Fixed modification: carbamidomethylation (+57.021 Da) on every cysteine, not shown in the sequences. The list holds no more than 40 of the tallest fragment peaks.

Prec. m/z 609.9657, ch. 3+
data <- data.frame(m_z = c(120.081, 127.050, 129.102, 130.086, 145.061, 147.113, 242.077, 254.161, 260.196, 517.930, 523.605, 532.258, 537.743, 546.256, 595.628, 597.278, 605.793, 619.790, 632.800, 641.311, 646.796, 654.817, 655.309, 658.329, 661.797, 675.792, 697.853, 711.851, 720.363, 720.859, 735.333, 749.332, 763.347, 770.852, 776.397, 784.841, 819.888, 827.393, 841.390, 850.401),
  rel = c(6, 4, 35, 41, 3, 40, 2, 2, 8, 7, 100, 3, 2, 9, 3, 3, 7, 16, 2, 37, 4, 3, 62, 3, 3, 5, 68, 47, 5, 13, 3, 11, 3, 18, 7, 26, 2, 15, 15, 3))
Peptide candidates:
* (+43.01)-TDPRYTCQREFALK (confidence 40%)
Observed mass: 1826.875 Da
Assigned peaks:
| m/z | ion |
|---|---|
| 523.61 | y12^3 |
| 130.09 | y1-NH3 |
| 147.11 | y1 |
| 129.10 | y1-H2O |
| 784.84 | b12^2 |
| 841.39 | b13^2 |
| 749.33 | b11^2 |
| 260.20 | y2 |
| 776.40 | y12-NH3^2 |
| 120.08 | immonium F |
| 675.79 | b10^2 |
| 145.06 | b1 |
| 658.33 | y10^2 |
| 242.08 | b2-H2O |

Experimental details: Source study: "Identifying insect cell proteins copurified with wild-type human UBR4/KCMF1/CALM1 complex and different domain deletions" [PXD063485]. Derived from Trichoplusia ni. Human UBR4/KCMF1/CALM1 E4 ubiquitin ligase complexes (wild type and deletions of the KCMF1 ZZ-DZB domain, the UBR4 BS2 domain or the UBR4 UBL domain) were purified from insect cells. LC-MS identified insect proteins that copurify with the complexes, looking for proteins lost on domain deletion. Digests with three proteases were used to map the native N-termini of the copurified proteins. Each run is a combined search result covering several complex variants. The sample: strain: High Five cells; material: purified recombinant human UBR4/KCMF1/CALM1 complex with copurified insect proteins; extract: HisTrap affinity and size-exclusion purification. For digestion, trypsin was used. Instrument: Orbitrap Exploris 480, HCD.